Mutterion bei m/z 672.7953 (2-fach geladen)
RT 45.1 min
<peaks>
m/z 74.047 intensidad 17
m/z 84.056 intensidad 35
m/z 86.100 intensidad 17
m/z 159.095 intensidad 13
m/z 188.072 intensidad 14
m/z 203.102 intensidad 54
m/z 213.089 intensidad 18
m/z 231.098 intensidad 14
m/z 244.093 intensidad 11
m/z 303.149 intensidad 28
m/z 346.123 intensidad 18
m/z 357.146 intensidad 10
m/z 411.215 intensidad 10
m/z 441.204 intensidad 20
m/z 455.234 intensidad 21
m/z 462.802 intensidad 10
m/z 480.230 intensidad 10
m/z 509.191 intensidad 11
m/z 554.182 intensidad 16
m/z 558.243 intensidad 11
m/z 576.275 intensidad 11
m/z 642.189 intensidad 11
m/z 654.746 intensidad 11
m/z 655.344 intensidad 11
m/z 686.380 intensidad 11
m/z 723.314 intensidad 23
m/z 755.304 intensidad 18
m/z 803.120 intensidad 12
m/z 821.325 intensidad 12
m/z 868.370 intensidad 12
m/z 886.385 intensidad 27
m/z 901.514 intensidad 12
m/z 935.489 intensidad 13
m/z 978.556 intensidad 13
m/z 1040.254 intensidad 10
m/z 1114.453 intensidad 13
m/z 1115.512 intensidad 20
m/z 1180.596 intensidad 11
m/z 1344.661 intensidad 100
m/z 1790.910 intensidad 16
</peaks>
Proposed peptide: TEDLYNEM(ox)KW
How sure: 0.99
Mods: oxidation on M8
Error: +4.2 ppm
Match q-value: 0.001
Order taken from the database: T1-E2, N6-E7, M8-W10
Identified fragments: 203.10 a(2)+, 213.09 b(2)-H2O+, 231.10 b(2)+, 346.12 b(3)+, 441.20 b(4)-H2O+, 480.23 y(3)+, 723.31 y(5)+, 868.37 y(6)-H2O+, 886.39 y(6)+

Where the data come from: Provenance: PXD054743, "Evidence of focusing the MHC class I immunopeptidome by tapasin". Sample origin: Homo sapiens. Sample details: strain: LCL 721.220; material: B-lymphoblast cell line; genotype: HLA-B*44:05 W147A mutant with tapasin; extract: MHC class I immunoaffinity purified peptides, acid eluted; fraction: 4. The workflow contained no protease digestion step. Spectrometer: TripleTOF 5600.